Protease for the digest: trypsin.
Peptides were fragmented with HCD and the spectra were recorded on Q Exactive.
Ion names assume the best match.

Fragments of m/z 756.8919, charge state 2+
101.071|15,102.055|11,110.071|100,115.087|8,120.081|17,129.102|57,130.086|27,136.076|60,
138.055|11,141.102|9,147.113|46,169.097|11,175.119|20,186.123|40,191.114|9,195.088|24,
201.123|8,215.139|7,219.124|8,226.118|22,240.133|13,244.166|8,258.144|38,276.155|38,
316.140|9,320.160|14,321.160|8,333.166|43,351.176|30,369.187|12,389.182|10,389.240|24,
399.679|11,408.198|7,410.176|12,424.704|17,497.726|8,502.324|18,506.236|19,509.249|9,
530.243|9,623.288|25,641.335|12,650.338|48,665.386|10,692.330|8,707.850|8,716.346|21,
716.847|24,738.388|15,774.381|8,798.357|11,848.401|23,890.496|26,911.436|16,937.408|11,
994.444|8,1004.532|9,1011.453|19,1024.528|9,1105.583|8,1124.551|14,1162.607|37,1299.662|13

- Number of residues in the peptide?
  Its length is 13 residues.

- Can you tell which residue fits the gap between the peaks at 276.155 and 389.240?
  Peak-to-peak difference 113.085; matches leucine or isoleucine (L/I), residue mass 113.084.

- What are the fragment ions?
  147.113 y1 +K, 276.155 y2 +E, 389.240 y3 +I, 502.324 y4 +L, 665.386 y5 +Y, 890.496 y7 +PQ, 1004.532 y8 +N, 1105.583 y9 +T, 1162.607 y10 +G, 1299.662 y11 +H, 650.338 y11^2, 351.176 b3 +NVH, 408.198 b4 +G, 509.249 b5 +T, 623.288 b6 +N, 848.401 b8 +PQ, 424.704 b8^2, 1011.453 b9 +Y, 506.236 b9^2, 1124.551 b10 +L, 129.102 y1-H2O, 130.086 y1-NH3, 258.144 y2-H2O, 641.335 y11-H2O^2, 333.166 b3-H2O, 994.444 b9-NH3, 497.726 b9-NH3^2, 186.123 a2, 195.088 HG internal, 226.118 PQ internal, 389.182 PQY internal, 410.176 HGTN internal, 101.071 Q immonium, 102.055 E immonium, 110.071 H immonium, 136.076 Y immonium

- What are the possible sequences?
  NVHGTNPQYLIEK
Confidence: confident
Lower-ranked matches: none in contention

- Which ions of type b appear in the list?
  b3, b4, b5, b6, b8, b9 and b10.

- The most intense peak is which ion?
  m/z 110.071: H immonium, the immonium ion of histidine.